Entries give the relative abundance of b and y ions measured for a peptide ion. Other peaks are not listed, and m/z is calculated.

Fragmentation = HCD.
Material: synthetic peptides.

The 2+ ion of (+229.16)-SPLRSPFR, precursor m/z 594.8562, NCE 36
175.1190 1000 = y1
317.2022 540 = b1
342.2237 130 = b4++
385.7397 70 = b5++
414.2550 10 = b2
419.2401 200 = y3
434.2661 30 = b6++
436.7587 190 = y7++
506.2722 210 = y4
507.8003 240 = b7++
527.3391 120 = b3
662.3733 30 = y5
683.4402 110 = b4
770.4722 60 = b5
872.5101 220 = y7
1014.5934 620 = b7

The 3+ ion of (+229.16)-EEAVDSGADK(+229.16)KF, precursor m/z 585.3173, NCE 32
166.0863 120 = y1
294.1812 170 = y2
326.2232 210 = y3++
383.7367 70 = y4++
419.2552 50 = y5++
447.7660 90 = y6++
488.2554 160 = b2
491.2820 660 = y7++
559.2925 630 = b3
651.4391 130 = y3
658.3609 390 = b4
730.8853 680 = b10++
766.4661 240 = y4
773.3879 1000 = b5
860.4199 120 = b6
894.5247 120 = y6
917.4413 270 = b7
981.5566 80 = y7
988.4785 120 = b8
1096.5836 90 = y8
1103.5054 300 = b9

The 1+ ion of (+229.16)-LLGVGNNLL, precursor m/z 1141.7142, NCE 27
343.2543 480 = b1
456.3383 1000 = b2
513.3598 530 = b3
612.4282 810 = b4
669.4497 200 = b5
686.3832 90 = y7
783.4926 320 = b6
799.4672 200 = y8
897.5355 390 = b7
1010.6196 290 = b8

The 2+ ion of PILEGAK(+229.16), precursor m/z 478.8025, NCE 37
211.1441 860 = b2
324.2282 130 = b3
376.2757 450 = y1
447.3128 230 = y2
453.2708 50 = b4
504.3343 1000 = y3
633.3769 810 = y4
746.4610 1000 = y5
859.5450 80 = y6

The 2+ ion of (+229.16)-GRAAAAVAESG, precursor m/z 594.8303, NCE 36
163.0713 210 = y2
292.1139 30 = y3
328.7057 40 = b5++
363.1510 20 = y4
364.2242 210 = b6++
413.7585 400 = b7++
443.2928 20 = b2
449.2770 560 = b8++
513.7983 1000 = b9++
557.3143 260 = b10++
656.4041 20 = b5
727.4412 120 = b6
826.5096 150 = b7
897.5468 130 = b8
1026.5894 80 = b9

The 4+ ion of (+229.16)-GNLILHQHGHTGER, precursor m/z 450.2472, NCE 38
175.1190 340 = y1
287.1917 50 = b1
361.1830 170 = y3
397.1886 40 = y7++
401.2346 960 = b2
462.2307 310 = y4
503.3058 60 = b7++
514.3187 1000 = b3
529.7474 190 = y9++
586.2894 110 = y10++
599.2896 130 = y5
627.4027 330 = b4
656.3110 270 = y6
740.4868 140 = b5
793.3700 320 = y7
921.4285 100 = y8
1005.6043 30 = b7

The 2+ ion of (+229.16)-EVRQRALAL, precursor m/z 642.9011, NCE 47
132.1019 320 = y1
203.1390 420 = y2
359.2128 1000 = b1
371.7241 150 = b4++
449.7747 360 = b5++
458.2812 540 = b2
463.7983 300 = y8++
485.2932 130 = b6++
541.8352 190 = b7++
543.3613 180 = y5
614.3823 300 = b3
671.4199 290 = y6
742.4409 350 = b4

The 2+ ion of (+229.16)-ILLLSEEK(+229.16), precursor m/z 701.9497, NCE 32
343.2543 1000 = b1
376.2757 400 = y1
456.3383 810 = b2
505.3183 310 = y2
569.4224 790 = b3
634.3609 200 = y3
682.5065 510 = b4
721.3929 680 = y4
769.5385 130 = b5
834.4770 510 = y5
898.5811 110 = b6
947.5611 360 = y6
1027.6237 110 = b7
1060.6451 510 = y7

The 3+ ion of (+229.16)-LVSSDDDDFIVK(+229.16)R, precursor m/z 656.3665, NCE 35
175.1190 230 = y1
266.6920 20 = y2++
316.2263 30 = y3++
343.2543 280 = b1
372.7683 40 = y4++
442.3227 190 = b2
446.3025 1000 = y5++
503.8160 570 = y6++
529.3547 80 = b3
532.3768 30 = y2
561.3295 340 = y7++
616.3867 40 = b4
618.8429 270 = y8++
631.4453 50 = y3
676.3564 20 = y9++
719.8724 50 = y10++
731.4137 200 = b5
744.5293 30 = y4
763.3884 210 = y11++
812.9226 300 = y12++
846.4406 200 = b6
891.5977 50 = y5
896.9903 160 = b12++
961.4676 240 = b7
1006.6247 30 = y6
1076.4945 530 = b8
1121.6516 20 = y7
1223.5630 120 = b9
1236.6786 20 = y8
1336.6470 30 = b10
1351.7056 30 = y9
1435.7155 20 = b11
1438.7375 20 = y10
1525.7695 40 = y11

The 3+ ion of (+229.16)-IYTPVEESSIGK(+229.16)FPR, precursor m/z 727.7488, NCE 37
175.1190 231 = y1
272.1717 165 = y2
343.2543 692 = b1
417.2634 88 = y5++
419.2401 110 = y3
473.8054 55 = y6++
506.3176 428 = b2
517.3214 55 = y7++
560.8375 472 = y8++
607.3653 758 = b3
625.3588 341 = y9++
689.8801 121 = y10++
704.4180 22 = b4
739.4142 88 = y11++
776.4980 33 = y4
787.9406 1000 = y12++
803.4865 308 = b5
833.5195 242 = y5
838.4645 341 = y13++
882.0032 165 = b12++
919.9962 571 = y14++
932.5291 253 = b6
946.6036 66 = y6
955.5374 99 = b13++
1033.6356 110 = y7
1061.5717 99 = b7
1120.6676 176 = y8
1235.6357 55 = b9
1249.7102 132 = y9
1378.7528 176 = y10
1405.7412 33 = b11
1477.8212 33 = y11
1574.8740 286 = y12